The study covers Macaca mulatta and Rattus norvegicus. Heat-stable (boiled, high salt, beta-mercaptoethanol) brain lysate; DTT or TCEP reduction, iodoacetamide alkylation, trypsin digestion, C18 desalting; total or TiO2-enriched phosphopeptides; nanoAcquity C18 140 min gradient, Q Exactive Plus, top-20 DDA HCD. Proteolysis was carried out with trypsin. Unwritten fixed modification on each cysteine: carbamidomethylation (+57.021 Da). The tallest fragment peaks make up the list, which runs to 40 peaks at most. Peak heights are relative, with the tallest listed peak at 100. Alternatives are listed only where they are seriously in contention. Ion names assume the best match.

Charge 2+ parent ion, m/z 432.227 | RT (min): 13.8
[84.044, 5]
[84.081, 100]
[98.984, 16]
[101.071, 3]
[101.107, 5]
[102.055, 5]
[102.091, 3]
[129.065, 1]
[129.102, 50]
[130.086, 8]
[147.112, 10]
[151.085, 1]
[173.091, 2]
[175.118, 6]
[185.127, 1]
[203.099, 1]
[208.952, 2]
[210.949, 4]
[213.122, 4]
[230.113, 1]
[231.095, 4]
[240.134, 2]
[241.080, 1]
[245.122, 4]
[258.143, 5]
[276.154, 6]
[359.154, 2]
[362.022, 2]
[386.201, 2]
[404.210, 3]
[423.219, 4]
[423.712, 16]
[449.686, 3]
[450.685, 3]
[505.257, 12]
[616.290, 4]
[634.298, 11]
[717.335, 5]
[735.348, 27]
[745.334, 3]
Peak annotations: immonium K-NH3 84.081 | y1-H2O+ 129.102 | y6+ 735.348 | precursor-NH3++ 423.712 | y4+ 505.257 | y5+ 634.298 | y1+ 147.112 | y1-NH3+ 130.086 | y2+ 276.154 | immonium E-H2O 84.044 | a1+ 101.107 | y2-H2O+ 258.143 | immonium E 102.055 | b6+ 717.335 | b2-NH3+ 213.122 | y5-H2O+ 616.290 | precursor-H2O++ 423.219 | y3+ 404.210 | immonium Q 101.071 | int. ETQ 359.154 | y3-H2O+ 386.201
Proposed sequence: KTETQEK
Reliability: firm
PTMs: none | Formula: C35H62N10O15 | Calculated mass: 862.4396 Da | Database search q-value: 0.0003 | Order taken from the database: none